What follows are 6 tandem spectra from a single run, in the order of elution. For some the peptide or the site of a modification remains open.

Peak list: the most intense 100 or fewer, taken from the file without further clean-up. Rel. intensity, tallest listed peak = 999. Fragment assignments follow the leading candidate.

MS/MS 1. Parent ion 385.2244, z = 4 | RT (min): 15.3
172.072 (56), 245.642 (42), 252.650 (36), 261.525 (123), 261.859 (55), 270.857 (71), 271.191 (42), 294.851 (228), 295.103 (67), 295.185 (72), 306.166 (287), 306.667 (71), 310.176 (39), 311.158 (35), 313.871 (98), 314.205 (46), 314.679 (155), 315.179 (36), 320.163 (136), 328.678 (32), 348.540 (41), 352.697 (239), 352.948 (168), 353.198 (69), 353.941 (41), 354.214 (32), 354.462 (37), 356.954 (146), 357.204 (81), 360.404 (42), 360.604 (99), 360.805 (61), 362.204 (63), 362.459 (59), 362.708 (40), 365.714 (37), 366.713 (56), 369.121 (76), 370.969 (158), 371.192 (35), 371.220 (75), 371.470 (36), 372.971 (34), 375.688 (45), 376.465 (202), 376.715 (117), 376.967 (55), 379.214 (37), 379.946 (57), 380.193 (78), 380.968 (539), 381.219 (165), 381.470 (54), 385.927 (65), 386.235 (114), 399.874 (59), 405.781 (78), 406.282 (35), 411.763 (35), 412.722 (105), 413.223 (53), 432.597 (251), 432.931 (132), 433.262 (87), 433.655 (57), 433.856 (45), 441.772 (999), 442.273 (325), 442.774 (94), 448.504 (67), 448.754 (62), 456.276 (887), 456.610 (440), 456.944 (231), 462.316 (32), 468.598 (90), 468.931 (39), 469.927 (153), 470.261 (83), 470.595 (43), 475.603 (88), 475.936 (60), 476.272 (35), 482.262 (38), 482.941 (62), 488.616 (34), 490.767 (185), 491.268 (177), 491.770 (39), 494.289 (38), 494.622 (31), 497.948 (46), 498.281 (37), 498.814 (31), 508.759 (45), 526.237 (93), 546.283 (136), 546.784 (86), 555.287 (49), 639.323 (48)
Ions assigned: y_8++ = 441.772; y_8+++ = 294.851; y_12+++ = 432.597; y_13+++ = 456.276; y_14+++ = 494.289; y_14++++ = 370.969; b_2+ = 172.072; b_7++ = 328.678; b_6-NH3+ = 526.237; b_7-NH3+ = 639.323; b_7-NH3++ = 320.163; parent-NH3++++ = 380.968; internal-ASR = 315.179; y_8+++ M+1 = 295.185; y_14++++ M+1 = 371.220; y_14++++ M+2 = 371.470; parent-NH3++++ M+1 = 381.219; parent-NH3++++ M+2 = 381.470; y_12+++ M+1 = 432.931; y_12+++ M+2 = 433.262; y_8++ M+1 = 442.273; y_8++ M+2 = 442.774; y_13+++ M+1 = 456.610; y_13+++ M+2 = 456.944; y_14+++ M+1 = 494.622
Best hit: GNASRGLPGARRRGL - very likely, 95%

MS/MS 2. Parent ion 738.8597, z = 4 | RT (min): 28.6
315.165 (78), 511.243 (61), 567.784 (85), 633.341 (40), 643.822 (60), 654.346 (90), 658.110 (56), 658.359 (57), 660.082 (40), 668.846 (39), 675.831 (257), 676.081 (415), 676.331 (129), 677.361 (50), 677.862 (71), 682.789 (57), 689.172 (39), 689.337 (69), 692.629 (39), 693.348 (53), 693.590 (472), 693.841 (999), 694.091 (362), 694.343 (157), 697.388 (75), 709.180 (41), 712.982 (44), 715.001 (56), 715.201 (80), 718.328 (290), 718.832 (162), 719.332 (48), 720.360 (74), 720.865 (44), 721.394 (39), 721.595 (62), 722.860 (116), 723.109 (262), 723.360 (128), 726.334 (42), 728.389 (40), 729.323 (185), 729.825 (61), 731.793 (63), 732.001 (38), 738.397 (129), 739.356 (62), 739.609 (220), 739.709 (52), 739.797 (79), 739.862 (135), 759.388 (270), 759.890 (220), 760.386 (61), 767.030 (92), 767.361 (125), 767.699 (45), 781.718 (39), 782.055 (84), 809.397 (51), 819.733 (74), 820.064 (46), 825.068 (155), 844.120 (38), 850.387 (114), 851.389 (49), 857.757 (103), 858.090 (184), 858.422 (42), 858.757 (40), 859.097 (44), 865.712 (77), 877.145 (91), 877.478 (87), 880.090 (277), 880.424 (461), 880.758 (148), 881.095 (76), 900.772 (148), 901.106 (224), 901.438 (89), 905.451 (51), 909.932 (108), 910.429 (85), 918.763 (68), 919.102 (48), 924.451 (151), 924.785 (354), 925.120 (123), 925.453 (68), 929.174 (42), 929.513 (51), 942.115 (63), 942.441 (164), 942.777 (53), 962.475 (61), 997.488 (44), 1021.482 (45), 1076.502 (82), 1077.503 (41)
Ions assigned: y_14++ = 759.388; y_17++ = 909.932; y_21+++ = 767.030; y_24+++ = 880.090; y_26+++ = 942.115; b_3+ = 315.165; b_6+ = 654.346; b_10++ = 567.784; b_13++ = 718.328; b_22+++ = 781.718; b_24+++ = 857.757; b_25+++ = 900.772; b_26+++ = 924.451; parent-CH4SO++++ = 722.860; b_13++ M+1 = 718.832; b_13++ M+2 = 719.332; parent-CH4SO++++ M+1 = 723.109; parent-CH4SO++++ M+2 = 723.360; y_14++ M+1 = 759.890; y_14++ M+2 = 760.386; y_21+++ M+1 = 767.361; y_21+++ M+2 = 767.699; b_22+++ M+1 = 782.055; b_24+++ M+1 = 858.090; b_24+++ M+2 = 858.422; b_24+++ M+3 = 858.757; y_24+++ M+1 = 880.424; y_24+++ M+2 = 880.758; y_24+++ M+3 = 881.095; b_25+++ M+1 = 901.106; b_25+++ M+2 = 901.438; y_17++ M+1 = 910.429; b_26+++ M+1 = 924.785; b_26+++ M+2 = 925.120; b_26+++ M+3 = 925.453; y_26+++ M+1 = 942.441; y_26+++ M+2 = 942.777
Best hit: KADPIEPM(+15.99)HVEGDARKSTAGHVEVEAY - very likely, 90%

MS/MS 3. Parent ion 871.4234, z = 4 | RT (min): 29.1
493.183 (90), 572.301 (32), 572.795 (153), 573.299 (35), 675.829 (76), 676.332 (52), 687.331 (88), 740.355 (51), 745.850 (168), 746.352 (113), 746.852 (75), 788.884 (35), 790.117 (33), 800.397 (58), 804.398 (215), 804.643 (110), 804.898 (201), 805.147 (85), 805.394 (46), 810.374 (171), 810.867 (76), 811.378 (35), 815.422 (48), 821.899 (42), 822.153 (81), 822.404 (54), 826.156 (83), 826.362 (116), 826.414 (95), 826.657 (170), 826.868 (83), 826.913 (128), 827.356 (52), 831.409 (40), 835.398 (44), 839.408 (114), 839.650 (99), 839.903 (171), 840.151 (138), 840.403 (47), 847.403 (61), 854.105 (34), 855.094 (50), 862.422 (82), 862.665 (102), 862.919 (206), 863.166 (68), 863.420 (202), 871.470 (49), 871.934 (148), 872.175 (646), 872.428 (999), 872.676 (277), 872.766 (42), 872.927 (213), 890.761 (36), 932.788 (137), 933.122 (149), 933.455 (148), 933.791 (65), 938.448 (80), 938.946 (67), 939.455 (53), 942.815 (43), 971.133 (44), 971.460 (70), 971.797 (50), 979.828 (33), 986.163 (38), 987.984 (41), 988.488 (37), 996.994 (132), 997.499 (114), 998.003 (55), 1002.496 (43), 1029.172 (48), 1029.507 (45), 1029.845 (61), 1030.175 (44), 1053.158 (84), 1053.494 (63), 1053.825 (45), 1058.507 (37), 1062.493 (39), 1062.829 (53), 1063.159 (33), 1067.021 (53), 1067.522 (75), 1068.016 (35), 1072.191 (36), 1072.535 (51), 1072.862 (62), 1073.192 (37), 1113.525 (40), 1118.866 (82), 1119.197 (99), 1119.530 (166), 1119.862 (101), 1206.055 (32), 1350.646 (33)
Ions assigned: y_11++ = 745.850; y_15++ = 938.448; y_16++ = 1002.496; y_17++ = 1067.021; y_19++ = 1206.055; y_20+++ = 847.403; y_22+++ = 932.788; y_23+++ = 971.133; y_28+++ = 1118.866; b_6+ = 572.301; b_7+ = 687.331; b_8+ = 815.422; b_12+ = 1350.646; b_12++ = 675.829; b_13++ = 740.355; b_14++ = 804.398; b_15++ = 839.903; b_18++ = 996.994; b_26+++ = 1029.172; b_27+++ = 1072.191; y_17-NH3++ = 1058.507; b_15-NH3++ = 831.409; b_18-H2O++ = 987.984; b_12++ M+1 = 676.332; y_11++ M+1 = 746.352; y_11++ M+2 = 746.852; b_14++ M+1 = 804.898; b_14++ M+2 = 805.394; b_15++ M+1 = 840.403; y_22+++ M+1 = 933.122; y_22+++ M+2 = 933.455; y_22+++ M+3 = 933.791; y_15++ M+1 = 938.946; y_15++ M+2 = 939.455; y_23+++ M+1 = 971.460; y_23+++ M+2 = 971.797; b_18-H2O++ M+1 = 988.488; b_18++ M+1 = 997.499; b_18++ M+2 = 998.003; b_26+++ M+1 = 1029.507; b_26+++ M+2 = 1029.845; b_26+++ M+3 = 1030.175; y_17++ M+1 = 1067.522; y_17++ M+2 = 1068.016; b_27+++ M+1 = 1072.535; b_27+++ M+2 = 1072.862; b_27+++ M+3 = 1073.192; y_28+++ M+1 = 1119.197; y_28+++ M+2 = 1119.530; y_28+++ M+3 = 1119.862
Best hit: KGLSADDKKEYDEKAAKDKERYQKEMESY - near certain, 99%

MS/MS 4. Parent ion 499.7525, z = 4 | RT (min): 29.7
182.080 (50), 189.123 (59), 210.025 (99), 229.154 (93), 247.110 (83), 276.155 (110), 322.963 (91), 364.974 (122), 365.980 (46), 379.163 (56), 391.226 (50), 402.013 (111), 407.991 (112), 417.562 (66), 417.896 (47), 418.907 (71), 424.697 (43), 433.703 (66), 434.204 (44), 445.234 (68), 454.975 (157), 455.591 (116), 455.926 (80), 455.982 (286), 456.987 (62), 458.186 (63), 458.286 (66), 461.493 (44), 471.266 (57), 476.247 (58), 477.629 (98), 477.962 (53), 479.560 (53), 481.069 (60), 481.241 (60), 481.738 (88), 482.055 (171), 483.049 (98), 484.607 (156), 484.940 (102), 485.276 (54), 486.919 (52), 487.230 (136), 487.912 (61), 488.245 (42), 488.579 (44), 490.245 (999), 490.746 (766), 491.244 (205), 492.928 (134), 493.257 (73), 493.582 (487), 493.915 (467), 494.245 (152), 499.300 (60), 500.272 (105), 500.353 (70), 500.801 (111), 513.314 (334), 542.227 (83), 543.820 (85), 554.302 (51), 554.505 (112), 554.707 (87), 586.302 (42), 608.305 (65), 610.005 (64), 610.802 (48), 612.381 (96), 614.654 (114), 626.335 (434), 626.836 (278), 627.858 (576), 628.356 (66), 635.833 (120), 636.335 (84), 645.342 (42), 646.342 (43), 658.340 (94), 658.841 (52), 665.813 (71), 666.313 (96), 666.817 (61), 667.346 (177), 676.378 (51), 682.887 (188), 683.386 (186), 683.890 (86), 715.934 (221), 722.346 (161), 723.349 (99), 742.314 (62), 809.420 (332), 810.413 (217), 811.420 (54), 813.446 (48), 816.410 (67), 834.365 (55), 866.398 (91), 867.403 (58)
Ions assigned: no ion series assigned
Best hit: no confident match

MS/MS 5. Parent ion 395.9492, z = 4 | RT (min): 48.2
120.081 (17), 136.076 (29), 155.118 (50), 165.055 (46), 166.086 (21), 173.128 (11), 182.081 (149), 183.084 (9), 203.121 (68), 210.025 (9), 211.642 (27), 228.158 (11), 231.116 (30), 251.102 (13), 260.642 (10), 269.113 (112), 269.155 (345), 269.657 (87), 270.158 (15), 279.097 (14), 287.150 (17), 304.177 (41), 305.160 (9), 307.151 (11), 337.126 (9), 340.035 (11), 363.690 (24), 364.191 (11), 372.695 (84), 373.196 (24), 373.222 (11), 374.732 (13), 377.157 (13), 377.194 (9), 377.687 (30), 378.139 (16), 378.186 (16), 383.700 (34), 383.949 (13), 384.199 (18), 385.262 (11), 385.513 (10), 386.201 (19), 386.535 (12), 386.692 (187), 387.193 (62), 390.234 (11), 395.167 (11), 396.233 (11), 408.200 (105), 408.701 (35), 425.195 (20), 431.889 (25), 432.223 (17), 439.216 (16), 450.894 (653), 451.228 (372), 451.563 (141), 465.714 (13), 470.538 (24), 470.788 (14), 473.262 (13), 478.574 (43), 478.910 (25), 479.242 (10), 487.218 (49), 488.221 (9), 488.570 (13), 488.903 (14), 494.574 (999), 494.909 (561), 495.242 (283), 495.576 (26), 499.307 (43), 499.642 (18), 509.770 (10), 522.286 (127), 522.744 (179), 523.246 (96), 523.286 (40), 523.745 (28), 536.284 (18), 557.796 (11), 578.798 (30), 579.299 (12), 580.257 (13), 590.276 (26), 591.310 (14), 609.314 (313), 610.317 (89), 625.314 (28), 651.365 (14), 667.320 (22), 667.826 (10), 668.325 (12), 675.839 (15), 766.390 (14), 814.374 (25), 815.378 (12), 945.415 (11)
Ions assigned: y_1+ = 166.086; y_3++ = 211.642; y_4++ = 269.155; y_6++ = 408.200; y_7++ = 465.714; y_9++ = 578.798; y_9+++ = 386.201; y_10+++ = 431.889; y_11++ = 675.839; y_11+++ = 450.894; y_12+++ = 494.574; b_2+ = 231.116; b_4+ = 425.195; b_6+ = 651.365; b_7+ = 766.390; b_7++ = 383.700; b_9++ = 522.744; b_10++ = 580.257; y_11-NH3++ = 667.320; b_5-H2O++ = 260.642; a_2+ = 203.121; internal-DY-CO = 251.102; internal-DY = 279.097; imm(F) = 120.081; imm(Y) = 136.076; y_4++ M+1 = 269.657; y_4++ M+2 = 270.158; b_7++ M+1 = 384.199; y_9+++ M+1 = 386.535; y_6++ M+1 = 408.701; y_10+++ M+1 = 432.223; y_11+++ M+1 = 451.228; y_11+++ M+2 = 451.563; y_12+++ M+1 = 494.909; y_12+++ M+2 = 495.242; y_12+++ M+3 = 495.576; b_9++ M+1 = 523.246; b_9++ M+2 = 523.745; y_9++ M+1 = 579.299; y_11-NH3++ M+1 = 667.826; y_11-NH3++ M+2 = 668.325
Best hit: VMGHLLDYDDKKF - near certain, 99%

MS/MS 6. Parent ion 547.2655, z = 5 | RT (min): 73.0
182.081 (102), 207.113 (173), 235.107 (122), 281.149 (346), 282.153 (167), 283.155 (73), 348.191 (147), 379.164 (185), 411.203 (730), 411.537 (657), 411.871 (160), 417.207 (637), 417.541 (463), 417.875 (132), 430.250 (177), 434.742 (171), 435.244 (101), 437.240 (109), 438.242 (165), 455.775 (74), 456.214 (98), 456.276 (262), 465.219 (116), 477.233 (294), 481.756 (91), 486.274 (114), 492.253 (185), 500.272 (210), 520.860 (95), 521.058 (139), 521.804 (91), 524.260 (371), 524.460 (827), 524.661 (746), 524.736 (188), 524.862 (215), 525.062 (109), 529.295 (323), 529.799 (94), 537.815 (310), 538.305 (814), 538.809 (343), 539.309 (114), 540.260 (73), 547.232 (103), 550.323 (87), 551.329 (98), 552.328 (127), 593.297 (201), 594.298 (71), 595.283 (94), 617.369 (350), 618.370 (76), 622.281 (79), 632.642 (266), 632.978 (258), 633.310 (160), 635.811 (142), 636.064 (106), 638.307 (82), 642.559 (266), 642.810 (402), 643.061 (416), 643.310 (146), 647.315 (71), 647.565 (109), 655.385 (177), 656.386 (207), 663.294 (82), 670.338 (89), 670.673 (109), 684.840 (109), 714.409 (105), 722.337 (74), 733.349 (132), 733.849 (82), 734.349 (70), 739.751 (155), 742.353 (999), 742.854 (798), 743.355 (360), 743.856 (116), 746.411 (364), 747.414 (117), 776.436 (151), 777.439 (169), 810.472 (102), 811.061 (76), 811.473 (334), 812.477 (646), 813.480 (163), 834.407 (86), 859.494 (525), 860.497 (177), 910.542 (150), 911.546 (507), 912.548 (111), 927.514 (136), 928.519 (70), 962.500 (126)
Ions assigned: y_6+ = 714.409; y_8++ = 434.742; y_9++ = 492.253; y_11+++ = 417.207; y_14++ = 834.407; y_16+++ = 632.642; y_17+++ = 670.338; y_22^5 = 524.260; b_11++ = 684.840; b_12++ = 742.353; b_15+++ = 622.281; b_9-NH3++ = 524.736; b_12-H2O++ = 733.349; y_11+++ M+1 = 417.541; y_11+++ M+2 = 417.875; y_8++ M+1 = 435.244; y_22^5 M+1 = 524.460; y_22^5 M+2 = 524.661; y_22^5 M+3 = 524.862; y_16+++ M+1 = 632.978; y_16+++ M+2 = 633.310; y_17+++ M+1 = 670.673; b_12-H2O++ M+1 = 733.849; b_12-H2O++ M+2 = 734.349; b_12++ M+1 = 742.854; b_12++ M+2 = 743.355; b_12++ M+3 = 743.856
Best hit: DYRMGTLIDRFDEHDGPVRGVHF - near certain, 99%

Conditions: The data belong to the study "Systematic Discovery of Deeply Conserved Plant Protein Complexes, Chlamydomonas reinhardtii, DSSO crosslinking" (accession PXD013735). The sample originates from Chlamydomonas reinhardtii. Recorded for this sample: run type: fraction series; strain: UTEX 90; material: whole-cell native extract; treatment: DSSO crosslinking (0.5 mM, 1 hour); extract: size exclusion chromatography fraction of native extract; fraction: SEC fraction 15. Proteins were cut into peptides with chymotrypsin. The instrument in this experiment was Orbitrap Fusion Lumos; ions were fragmented by CID.